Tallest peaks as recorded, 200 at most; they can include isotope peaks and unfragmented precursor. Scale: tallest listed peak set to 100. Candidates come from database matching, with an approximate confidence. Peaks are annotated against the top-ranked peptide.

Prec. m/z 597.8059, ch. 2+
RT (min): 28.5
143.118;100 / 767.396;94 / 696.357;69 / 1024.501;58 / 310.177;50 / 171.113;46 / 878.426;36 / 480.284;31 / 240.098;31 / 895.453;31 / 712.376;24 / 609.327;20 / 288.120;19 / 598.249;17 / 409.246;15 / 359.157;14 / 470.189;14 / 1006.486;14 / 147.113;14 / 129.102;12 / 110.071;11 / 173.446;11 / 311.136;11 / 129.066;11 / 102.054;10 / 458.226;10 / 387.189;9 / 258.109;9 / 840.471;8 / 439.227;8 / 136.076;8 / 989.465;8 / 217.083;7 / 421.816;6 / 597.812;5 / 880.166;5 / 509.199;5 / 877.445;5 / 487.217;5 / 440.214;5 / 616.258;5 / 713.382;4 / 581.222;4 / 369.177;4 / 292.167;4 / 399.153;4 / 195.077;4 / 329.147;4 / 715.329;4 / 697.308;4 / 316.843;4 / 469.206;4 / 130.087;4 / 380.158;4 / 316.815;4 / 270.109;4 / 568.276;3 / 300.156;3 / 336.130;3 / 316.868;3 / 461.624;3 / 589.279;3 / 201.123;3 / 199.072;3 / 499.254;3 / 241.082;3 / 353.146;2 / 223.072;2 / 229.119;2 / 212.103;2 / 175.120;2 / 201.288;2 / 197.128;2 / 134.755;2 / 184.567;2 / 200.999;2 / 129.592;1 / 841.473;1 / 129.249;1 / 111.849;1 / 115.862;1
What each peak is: 143.118 (a_2); 767.396 (y_7); 696.357 (y_6); 1024.501 (y_9); 310.177 (y_2); 171.113 (b_2); 878.426 (y_8-NH3); 480.284 (y_4); 240.098 (internal EQ-H2O); 895.453 (y_8); 609.327 (y_5); 288.120 (internal ASE); 409.246 (y_3); 359.157 (internal ASEA); 1006.486 (y_9-H2O); 147.113 (y_1); 129.102 (y_1-H2O); 311.136 (internal EQA-H2O); 102.054 (imm E); 387.189 (internal SEAV); 258.109 (internal EQ); 439.227 (y_8-H2O++); 136.076 (imm Y); 217.083 (internal SE); 877.445 (y_8-H2O); 292.167 (y_2-H2O); 329.147 (internal EQA); 715.329 (b_7); 130.087 (y_1-NH3); 270.109 (internal ASE-H2O); 568.276 (b_6-H2O); 300.156 (b_3); 201.123 (internal VE-CO); 199.072 (internal SE-H2O); 499.254 (b_5); 229.119 (internal VE)
Likeliest peptide: AVEQASEAVYK (99%)
Monoisotopic mass: 1193.5928 Da
Matched intensity: 77%
Protein: FAD synthase (FLAD1, Q8NFF5)

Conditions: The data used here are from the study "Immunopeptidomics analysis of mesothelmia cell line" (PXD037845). Biological source: Homo sapiens. Digestion protocol: none (no protease). MS/MS acquired on Orbitrap Fusion.